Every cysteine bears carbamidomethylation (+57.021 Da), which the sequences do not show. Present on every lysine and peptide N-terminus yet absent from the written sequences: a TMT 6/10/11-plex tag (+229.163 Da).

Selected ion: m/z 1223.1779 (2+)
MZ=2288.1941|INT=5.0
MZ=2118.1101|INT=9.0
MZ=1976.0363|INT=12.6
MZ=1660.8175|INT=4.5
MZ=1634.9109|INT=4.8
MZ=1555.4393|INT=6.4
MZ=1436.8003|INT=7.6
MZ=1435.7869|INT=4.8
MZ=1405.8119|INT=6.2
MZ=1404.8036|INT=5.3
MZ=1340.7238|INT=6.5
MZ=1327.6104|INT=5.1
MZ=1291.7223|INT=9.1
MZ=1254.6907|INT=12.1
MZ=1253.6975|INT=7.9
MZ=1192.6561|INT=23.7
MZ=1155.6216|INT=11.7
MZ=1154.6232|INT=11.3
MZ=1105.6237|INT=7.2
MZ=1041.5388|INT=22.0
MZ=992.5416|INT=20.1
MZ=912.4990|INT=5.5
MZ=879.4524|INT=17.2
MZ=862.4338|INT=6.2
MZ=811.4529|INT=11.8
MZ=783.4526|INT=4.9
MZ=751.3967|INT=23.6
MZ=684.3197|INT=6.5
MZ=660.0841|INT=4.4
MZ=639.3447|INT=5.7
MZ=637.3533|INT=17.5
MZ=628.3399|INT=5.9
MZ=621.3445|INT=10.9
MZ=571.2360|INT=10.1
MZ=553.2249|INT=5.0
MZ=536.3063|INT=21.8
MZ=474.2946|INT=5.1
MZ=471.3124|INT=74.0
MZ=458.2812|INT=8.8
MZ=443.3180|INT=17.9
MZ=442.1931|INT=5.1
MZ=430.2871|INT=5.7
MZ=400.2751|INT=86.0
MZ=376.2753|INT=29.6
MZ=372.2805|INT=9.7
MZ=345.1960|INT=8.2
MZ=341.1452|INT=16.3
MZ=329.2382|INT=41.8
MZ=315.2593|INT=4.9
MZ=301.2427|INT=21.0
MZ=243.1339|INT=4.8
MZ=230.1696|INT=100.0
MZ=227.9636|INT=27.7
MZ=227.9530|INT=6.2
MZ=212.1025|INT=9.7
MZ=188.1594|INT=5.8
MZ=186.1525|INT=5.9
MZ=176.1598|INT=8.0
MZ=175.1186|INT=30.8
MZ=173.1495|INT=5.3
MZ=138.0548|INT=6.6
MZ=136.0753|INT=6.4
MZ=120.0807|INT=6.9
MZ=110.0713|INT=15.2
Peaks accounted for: 230.17 intact tag | 400.28 b2 | 471.31 b3 | 329.24 b1 | 376.28 y1 | 1192.66 y8 | 751.40 y4 | 1041.54 b8 | 536.31 y2 | 301.24 a1 | 992.54 y6 | 443.32 a3 | 637.35 y3 | 879.45 y5 | 341.15 internal PNE | 1254.69 b10 13C | 811.45 b6 | 1155.62 b9 13C | 1154.62 b9 | 571.24 internal PNETE | 372.28 a2 | 212.10 internal PN | 1291.72 y9 | 1253.70 b10 | 1436.80 b12-H2O 13C | 1105.62 y7 | 684.32 internal PNETEI | 1340.72 b11 | 862.43 y5-NH3 | 1405.81 y10 13C | 912.50 b7 | 1404.80 y10 | 442.19 internal PNET | 783.45 a6 | 243.13 internal EI | 1435.79 b12-H2O | 1634.91 y12
Match: VAAPNETEIVSILQNTCK [99%]
Modified residues: only the fixed ones
Share of listed intensity explained: 75%
Protein match: Replication factor C subunit 3 (RfC38, Q7KLW6)
Location: 223-240
Organism: Drosophila melanogaster

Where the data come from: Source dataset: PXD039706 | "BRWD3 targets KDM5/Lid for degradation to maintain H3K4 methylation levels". In terms of species, the sample is from Drosophila melanogaster. Recorded for this sample: material: embryos; time: 18-24 h after egg laying; extract: anti-HA immunoprecipitation; mixed conditions: BRWD3-HA IP and Oregon-R control IP, 3 replicates each. enzyme=trypsin. The spectra come from Orbitrap Fusion, and fragmentation was by HCD.